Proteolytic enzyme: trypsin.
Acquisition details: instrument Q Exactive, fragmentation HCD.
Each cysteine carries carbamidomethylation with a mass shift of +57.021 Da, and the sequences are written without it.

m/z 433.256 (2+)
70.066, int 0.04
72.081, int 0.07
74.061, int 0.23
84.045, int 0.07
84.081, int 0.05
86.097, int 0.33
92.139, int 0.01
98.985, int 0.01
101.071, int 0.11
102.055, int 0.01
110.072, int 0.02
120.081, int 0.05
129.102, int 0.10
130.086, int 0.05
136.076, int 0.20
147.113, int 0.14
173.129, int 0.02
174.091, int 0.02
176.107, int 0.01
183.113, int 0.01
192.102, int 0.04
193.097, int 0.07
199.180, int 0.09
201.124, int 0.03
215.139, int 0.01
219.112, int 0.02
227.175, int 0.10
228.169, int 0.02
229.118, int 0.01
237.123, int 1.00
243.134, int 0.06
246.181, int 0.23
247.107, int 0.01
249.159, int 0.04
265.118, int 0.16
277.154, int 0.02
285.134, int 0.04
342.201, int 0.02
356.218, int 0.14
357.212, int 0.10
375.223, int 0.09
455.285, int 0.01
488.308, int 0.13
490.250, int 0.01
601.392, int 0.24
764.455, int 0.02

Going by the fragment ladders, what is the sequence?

Precursor at m/z 433.256 and 2+, hence neutral mass 864.497 Da.

Beginning at water plus a proton (19.018), read the y ions from the C-terminus:
y1 147.113: +128.095 = K
y2 246.181: +99.068 = V
y3 375.223: +129.042 = E
y4 488.308: +113.085 = L/I
y5 601.392: +113.084 = L/I
y6 764.455: +163.063 = Y
What is left from the last y ion to MH+: 101.05 = T

TYIIEVK, calculated mass 864.496 Da, is the peptide that was matched. The masses do not tell L from I, so that choice is not read from the ladders.

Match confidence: 99%
Annotated peaks:
V immonium 72.081
a1 74.061
E-H2O immonium 84.045
K-NH3 immonium 84.081
L/I immonium 86.097
E immonium 102.055
y1-H2O 129.102
y1-NH3 130.086
Y immonium 136.076
y1 147.113
internal II-CO 199.180
internal EV-CO 201.124
internal IE-CO 215.139
internal II 227.175
y2-H2O 228.169
internal EV 229.118
a2 237.123
internal IE 243.134
y2 246.181
b2-H2O 247.107
internal YI-CO 249.159
b2 265.118
internal YI 277.154
internal IEV 342.201
internal IIE 356.218
y3-H2O 357.212
y3 375.223
internal IIEV 455.285
y4 488.308
y5 601.392
y6 764.455